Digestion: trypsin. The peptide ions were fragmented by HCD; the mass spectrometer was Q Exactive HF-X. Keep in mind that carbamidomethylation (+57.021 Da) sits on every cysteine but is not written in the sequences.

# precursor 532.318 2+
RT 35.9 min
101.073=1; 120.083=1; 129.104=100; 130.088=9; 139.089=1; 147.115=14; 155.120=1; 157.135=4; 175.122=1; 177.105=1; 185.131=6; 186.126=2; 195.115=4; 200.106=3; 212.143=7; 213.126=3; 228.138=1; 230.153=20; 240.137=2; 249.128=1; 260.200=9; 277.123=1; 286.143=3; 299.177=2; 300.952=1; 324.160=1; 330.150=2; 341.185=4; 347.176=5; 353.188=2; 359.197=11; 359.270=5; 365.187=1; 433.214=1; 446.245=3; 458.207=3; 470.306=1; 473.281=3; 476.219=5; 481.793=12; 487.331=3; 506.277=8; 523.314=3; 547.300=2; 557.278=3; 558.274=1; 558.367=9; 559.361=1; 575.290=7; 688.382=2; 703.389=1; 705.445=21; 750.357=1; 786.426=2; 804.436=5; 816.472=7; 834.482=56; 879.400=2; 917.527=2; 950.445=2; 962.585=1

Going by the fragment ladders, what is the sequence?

The precursor's neutral mass is 1062.621 Da, given m/z 532.318 and charge 2+.

y-ion series, C-terminus onward, starting at 19.018 (water plus a proton):
y1 147.115: +128.097 = K
y2 260.200: +113.085 = L/I
y3 359.270: +99.070 = V
y4 487.331: +128.061 = Q
y5 558.367: +71.036 = A
y6 705.445: +147.078 = F
y7 834.482: +129.037 = E
y8 962.585: +128.103 = K
MH+ exceeds the last y ion by 101.04, corresponding to T

b-ion ladder, read starting at the N-terminus, from a single proton (1.007):
b2 230.153: +229.146 = perhaps K + T (order unknown)
b3 359.197: +129.044 = E
b? 804.436: +445.239 = a stretch of undetermined residues
b? 917.527: +113.091 = L/I
Taking water and the last b ion from MH+ leaves 128.09 = K

Matched to TKEFAQVLK, 1062.607 Da calc. Caveat: nothing in these steps tells L from I.

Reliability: almost certain
Fragment assignments:
147.12  y1
260.20  y2
359.27  y3
487.33  y4
558.37  y5
705.45  y6
834.48  y7
962.59  y8
481.79  y8^2
230.15  b2
359.20  b3
353.19  b6^2
804.44  b7
917.53  b8
129.10  y1-H2O
130.09  y1-NH3
470.31  y4-NH3
816.47  y7-H2O
473.28  y8-NH3^2
212.14  b2-H2O
213.13  b2-NH3
341.19  b3-H2O
786.43  b7-H2O
523.31  p-H2O^2
200.11  int(AQ)
228.14  int(QV)
249.13  int(EF-CO)
277.12  int(EF)
299.18  int(AQV)
347.18  int(FAQ)
446.25  int(FAQV)
476.22  int(EFAQ)
101.07  Q immonium
120.08  F immonium